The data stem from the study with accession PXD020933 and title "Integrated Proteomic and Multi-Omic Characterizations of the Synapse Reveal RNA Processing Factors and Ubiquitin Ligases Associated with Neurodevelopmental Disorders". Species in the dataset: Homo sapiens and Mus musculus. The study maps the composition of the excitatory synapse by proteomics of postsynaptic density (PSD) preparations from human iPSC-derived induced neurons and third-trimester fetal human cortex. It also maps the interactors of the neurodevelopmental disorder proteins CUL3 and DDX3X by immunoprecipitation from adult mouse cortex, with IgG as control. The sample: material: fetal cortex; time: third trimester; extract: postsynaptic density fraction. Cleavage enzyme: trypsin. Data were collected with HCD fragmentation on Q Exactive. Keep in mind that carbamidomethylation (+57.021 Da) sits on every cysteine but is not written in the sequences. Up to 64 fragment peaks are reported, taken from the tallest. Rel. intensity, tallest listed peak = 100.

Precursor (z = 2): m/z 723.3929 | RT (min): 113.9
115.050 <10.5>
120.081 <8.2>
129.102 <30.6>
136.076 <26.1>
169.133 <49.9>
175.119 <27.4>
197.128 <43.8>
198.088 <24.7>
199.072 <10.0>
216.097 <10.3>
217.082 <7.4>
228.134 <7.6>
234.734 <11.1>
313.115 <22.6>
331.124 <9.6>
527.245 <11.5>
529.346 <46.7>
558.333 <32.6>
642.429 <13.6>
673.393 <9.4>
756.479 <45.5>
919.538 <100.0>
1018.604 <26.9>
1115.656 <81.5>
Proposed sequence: GGTDPVYNIGALLR
Match probability: 0.99
Molecular formula: C64H104N18O20 | Calculated monoisotopic mass: 1444.7674 Da | Mass error: +2.6 ppm | Backbone bonds with an ion: 9 of 13 | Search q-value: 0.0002 | Stretches of unproven order: G10-L13
Peak annotations:
  919.538 y8
  1115.656 y10
  169.133 internal PV-CO
  529.346 y5
  756.479 y7
  197.128 internal PV
  558.333 y10^2
  175.119 y1
  1018.604 y9
  136.076 Imm-Y
  198.088 b3-H2O
  313.115 b4-H2O
  642.429 y6
  527.245 b6
  115.050 b2
  216.097 b3
  199.072 internal TD-H2O
  331.124 b4
  228.134 internal NI
  217.082 internal TD